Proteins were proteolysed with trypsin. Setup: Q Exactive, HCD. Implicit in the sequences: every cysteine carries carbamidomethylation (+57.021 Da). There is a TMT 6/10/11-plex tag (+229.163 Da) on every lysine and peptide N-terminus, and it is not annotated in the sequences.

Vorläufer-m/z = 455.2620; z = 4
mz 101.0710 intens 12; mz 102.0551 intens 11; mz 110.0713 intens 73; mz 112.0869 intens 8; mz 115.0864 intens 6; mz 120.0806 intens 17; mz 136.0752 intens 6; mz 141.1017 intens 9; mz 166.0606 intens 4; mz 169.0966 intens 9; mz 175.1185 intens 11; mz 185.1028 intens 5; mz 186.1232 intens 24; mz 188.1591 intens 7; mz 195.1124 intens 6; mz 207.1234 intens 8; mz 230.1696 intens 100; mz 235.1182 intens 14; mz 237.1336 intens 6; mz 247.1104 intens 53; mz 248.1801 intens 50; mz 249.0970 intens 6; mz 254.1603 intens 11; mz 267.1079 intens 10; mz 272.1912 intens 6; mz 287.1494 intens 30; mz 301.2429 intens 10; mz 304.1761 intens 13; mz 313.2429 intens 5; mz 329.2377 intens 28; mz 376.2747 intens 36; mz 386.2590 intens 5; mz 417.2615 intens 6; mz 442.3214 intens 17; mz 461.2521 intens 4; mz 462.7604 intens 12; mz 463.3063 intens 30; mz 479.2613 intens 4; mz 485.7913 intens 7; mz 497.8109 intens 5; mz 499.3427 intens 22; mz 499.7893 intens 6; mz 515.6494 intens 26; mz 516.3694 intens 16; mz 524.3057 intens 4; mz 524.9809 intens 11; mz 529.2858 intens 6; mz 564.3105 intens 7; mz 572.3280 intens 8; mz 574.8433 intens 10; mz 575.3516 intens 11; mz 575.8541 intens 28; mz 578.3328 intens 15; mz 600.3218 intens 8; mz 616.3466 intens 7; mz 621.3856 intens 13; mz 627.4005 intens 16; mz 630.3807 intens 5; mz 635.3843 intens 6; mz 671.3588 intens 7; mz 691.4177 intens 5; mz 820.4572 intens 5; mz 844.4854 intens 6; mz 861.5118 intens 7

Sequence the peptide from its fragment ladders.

Charge 4+ and m/z 455.2620 put the neutral mass of the precursor at 1817.019 Da.

The y series is read from the C-terminus and starts from water plus a proton (19.018):
y1 376.2747: +357.2569 = K(+229.16)
y2 463.3063: +87.0316 = S
y3 578.3328: +115.0265 = D
y4 691.4177: +113.0849 = L/I
y5 820.4572: +129.0395 = E
From the end of the y ladder to the whole peptide (MH+): 997.57 = a stretch of undetermined residues

The b ladder begins at 1.007 (a proton) and is read from the N-terminus:
b1 329.2377: +328.2304 = V with the terminal +229.16
b2 442.3214: +113.0837 = L/I
b3 499.3427: +57.0213 = G
b4 627.4005: +128.0578 = Q
b6 861.5118: +234.1113 = possibly A + Y, or F + S, or H + P

Between the cleavages of b 861.5118 and y 820.4572, by the precursor mass: 137.06 = H

The steps fix VLGQ{234.1113}HELDSK, where a mass stands for residues that they leave open. L is written for L/I.

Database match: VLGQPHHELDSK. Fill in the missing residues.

PH accounts for the 234.1113 gap (calc. 234.112).
The whole peptide comes to 1817.020 Da, against 1817.019 measured.

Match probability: 99%
Fragment matches: 101.07 Imm-Q | 102.06 Imm-E | 110.07 Imm-H | 230.17 intact tag | 301.24 a1 | 329.24 b1 | 376.27 y1 | 442.32 b2 | 463.31 y2 | 479.26 y6^2 | 499.34 b3 | 499.79 b7^2 | 564.31 b8^2 | 578.33 y3 | 627.40 b4 | 691.42 y4 | 820.46 y5 | 844.49 b6-NH3 | 861.51 b6